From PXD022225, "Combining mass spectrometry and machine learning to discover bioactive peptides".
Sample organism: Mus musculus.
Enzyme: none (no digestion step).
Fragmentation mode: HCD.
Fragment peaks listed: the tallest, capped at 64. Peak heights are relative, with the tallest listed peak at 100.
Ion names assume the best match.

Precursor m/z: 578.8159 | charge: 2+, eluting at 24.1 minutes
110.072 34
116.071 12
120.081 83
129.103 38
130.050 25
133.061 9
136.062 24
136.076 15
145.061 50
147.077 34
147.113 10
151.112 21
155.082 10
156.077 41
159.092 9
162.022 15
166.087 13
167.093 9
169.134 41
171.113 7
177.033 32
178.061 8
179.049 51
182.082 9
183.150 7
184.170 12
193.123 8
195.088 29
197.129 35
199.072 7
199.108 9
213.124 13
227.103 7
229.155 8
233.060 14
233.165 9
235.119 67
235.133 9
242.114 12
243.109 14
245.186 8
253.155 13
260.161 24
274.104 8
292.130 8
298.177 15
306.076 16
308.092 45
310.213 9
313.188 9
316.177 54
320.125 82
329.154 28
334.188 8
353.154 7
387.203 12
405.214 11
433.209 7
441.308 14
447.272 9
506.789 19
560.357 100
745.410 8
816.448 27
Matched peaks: 145.061: b2, 129.103: y1-H2O, 816.448: y7, 506.789: y9^2, 242.114: b3, 147.113: y1, 745.410: y6, 229.155: y2-NH3
Peptide call: SGPVAEQEIVK - 0.90
PTMs: none | Cleavages seen: 5 of 10 | Organism: Mus musculus | Observed mass: 1155.617 Da | Order taken from the database: S1-G2, E6-V10